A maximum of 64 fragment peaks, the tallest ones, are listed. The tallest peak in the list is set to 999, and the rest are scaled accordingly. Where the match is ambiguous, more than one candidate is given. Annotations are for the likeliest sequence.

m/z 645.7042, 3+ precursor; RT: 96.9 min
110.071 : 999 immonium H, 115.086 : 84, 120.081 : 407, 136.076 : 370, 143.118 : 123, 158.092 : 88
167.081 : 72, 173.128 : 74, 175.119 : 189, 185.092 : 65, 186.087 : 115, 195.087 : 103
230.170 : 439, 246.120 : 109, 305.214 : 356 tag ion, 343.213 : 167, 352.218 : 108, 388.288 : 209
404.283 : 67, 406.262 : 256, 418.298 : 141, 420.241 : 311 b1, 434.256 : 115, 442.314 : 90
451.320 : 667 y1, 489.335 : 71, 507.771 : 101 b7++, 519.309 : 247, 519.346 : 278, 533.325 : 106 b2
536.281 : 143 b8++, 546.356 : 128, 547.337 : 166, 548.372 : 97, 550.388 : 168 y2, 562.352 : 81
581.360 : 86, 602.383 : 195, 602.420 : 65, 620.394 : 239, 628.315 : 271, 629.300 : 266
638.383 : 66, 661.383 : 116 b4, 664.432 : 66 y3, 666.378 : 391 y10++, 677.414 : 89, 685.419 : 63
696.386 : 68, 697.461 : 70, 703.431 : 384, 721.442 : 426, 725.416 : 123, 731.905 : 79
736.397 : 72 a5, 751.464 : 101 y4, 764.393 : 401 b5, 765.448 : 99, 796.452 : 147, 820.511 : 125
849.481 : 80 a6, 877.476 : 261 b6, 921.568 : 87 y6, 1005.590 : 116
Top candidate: (tmtpro)-DLAGCIHGLSNVK(tmtpro)
Confidence: 99%
Other candidates: none found
Formula: C72[13C]14H145N19[15N]4O24S; Monoisotopic mass: 1934.0905 Da; Cleavages seen: 12 of 12; Taxon: Homo sapiens; Residues the ladder does not order: none

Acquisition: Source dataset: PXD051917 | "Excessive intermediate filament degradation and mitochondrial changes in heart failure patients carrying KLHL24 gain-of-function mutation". The sample analysed here came from Homo sapiens. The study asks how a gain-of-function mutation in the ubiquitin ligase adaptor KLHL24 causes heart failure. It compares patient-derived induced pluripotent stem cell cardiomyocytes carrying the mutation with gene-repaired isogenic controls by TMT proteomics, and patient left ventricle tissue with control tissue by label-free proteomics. Peptides were generated by digestion with trypsin. Measured on Orbitrap Exploris 480 (HCD).